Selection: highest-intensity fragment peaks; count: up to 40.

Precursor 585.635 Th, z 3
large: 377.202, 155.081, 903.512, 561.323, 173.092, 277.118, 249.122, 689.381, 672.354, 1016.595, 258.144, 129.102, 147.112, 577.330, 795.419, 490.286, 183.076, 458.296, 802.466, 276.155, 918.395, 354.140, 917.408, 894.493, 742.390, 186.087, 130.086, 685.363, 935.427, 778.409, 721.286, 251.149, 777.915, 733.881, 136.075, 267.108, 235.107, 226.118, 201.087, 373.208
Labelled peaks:
147.112 → y1 +K
276.155 → y2 +E
377.202 → y3 +T
490.286 → y4 +L
561.323 → y5 +A
689.381 → y6 +Q
802.466 → y7 +L
903.512 → y8 +T
1016.595 → y9 +L
577.330 → y10 2+ +H
685.363 → y12 2+ +SE
742.390 → y13 2+ +N
777.915 → y14 2+ +A
201.087 → b2 +EA
129.102 → y1-H2O
130.086 → y1-NH3
258.144 → y2-H2O
672.354 → y6-NH3
733.881 → y13-NH3 2+
183.076 → b2-H2O
721.286 → b7-H2O
935.427 → b9-H2O
173.092 → a2
186.087 → internal AN
251.149 → internal HL
267.108 → internal EH
354.140 → internal SEH
Top hit: EAANSEHLTLQALTEK, very high, 99%
Monoisotopic mass: 1753.8846 Da
Matched intensity: 69%
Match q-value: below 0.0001
Neutral mass: 1753.883 Da

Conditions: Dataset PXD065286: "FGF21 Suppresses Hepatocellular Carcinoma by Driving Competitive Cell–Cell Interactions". The sample was prepared from Canis lupus familiaris. Protease for the digest: trypsin. The mass spectrometer used for acquisition was Q Exactive.